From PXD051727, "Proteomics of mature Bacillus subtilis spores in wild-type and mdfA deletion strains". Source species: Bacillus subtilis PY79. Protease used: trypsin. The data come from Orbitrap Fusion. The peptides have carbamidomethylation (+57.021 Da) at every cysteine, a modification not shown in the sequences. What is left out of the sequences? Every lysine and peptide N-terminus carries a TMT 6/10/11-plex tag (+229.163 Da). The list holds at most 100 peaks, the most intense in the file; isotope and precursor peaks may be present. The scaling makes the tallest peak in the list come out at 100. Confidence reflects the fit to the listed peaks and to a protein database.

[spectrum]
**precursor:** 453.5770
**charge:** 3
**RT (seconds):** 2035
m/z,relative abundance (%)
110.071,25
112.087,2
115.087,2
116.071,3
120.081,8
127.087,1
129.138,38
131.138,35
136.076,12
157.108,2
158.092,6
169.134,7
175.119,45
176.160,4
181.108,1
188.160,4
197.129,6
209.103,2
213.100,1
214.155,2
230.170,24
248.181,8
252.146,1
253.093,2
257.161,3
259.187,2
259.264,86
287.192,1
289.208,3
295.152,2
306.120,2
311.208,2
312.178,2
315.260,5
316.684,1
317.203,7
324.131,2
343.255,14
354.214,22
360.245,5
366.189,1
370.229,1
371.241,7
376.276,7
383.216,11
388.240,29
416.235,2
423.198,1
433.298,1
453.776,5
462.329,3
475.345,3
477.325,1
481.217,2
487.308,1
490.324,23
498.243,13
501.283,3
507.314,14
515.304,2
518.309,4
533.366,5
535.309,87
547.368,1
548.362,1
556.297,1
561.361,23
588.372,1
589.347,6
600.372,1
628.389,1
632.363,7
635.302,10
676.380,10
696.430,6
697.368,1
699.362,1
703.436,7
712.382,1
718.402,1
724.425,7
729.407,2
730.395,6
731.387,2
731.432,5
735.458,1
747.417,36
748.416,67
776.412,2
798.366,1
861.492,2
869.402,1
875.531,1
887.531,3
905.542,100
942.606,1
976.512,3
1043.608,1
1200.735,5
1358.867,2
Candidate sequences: {"LFAYHDAHR": "confident"}
PTMs: only the fixed ones
Monoisotopic mass: 1357.7094 Da
Error: -0.2 ppm
Species: Bacillus subtilis
Order not fixed by the main ion series: none
Marked peaks: y1+ (175.119), reporter (129.138), reporter (131.138), Imm-H (110.071), tag ion (230.170), b2+ (490.324), b3+ (561.361), b1+ (343.255), y4+ (498.243), Imm-Y (136.076), y3+ (383.216), y5+ (635.302), Imm-F (120.081), b4+ (724.425), a4+ (696.430), y1-NH3+ (158.092), a3+ (533.366), a1+ (315.260), b6+ (976.512), a2+ (462.329), int(HDA) (324.131), Imm-R-NH3 (112.087), y2-NH3+ (295.152), y4-NH3+ (481.217), y2+ (312.178), b5+ (861.492), y1-H2O+ (157.108), y6+ (798.366), y3-NH3+ (366.189), y7+ (869.402)